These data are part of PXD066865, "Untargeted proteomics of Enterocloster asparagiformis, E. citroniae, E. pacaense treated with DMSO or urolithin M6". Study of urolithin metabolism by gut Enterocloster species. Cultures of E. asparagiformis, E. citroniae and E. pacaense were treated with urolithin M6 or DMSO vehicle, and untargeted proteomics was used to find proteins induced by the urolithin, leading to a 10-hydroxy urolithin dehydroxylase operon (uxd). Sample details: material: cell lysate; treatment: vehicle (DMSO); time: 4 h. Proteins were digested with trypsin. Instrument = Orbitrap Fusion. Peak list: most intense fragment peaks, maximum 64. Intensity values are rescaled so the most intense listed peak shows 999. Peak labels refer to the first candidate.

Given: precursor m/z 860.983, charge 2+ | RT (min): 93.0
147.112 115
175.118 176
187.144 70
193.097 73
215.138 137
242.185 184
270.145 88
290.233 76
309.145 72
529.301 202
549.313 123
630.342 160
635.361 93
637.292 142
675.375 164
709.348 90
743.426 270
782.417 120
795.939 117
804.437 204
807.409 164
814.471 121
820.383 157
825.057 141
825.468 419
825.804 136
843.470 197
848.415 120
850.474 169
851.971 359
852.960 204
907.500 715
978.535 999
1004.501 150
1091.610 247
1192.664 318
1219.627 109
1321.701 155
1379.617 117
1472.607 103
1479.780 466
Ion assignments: 175.118: y1 +R, 549.313: y4 +FLN, 850.474: y7 +STL, 907.500: y8 +G, 978.535: y9 +A, 1091.610: y10 +I, 1192.664: y11 +T, 1321.701: y12 +E, 1479.780: y14 +GT, 804.437: y15 2+ +K, 242.185: b2 +LK, 529.301: b5 +GTE, 630.342: b6 +T, 743.426: b7 +I, 814.471: b8 +A, 851.971: p-H2O 2+, 187.144: internal TI-CO, 215.138: internal TI
Suggested sequence: LKGTETIAGSTLFLNR (prob. 0.99)
Formula: C76H129N21O24 | Calculated monoisotopic mass: 1719.9519 Da | Matched intensity: 62% | Backbone bonds with an ion: 10 of 15 | Measured neutral mass: 1719.951 Da | Order taken from the database: G3-T4, S10-L12, F13-N15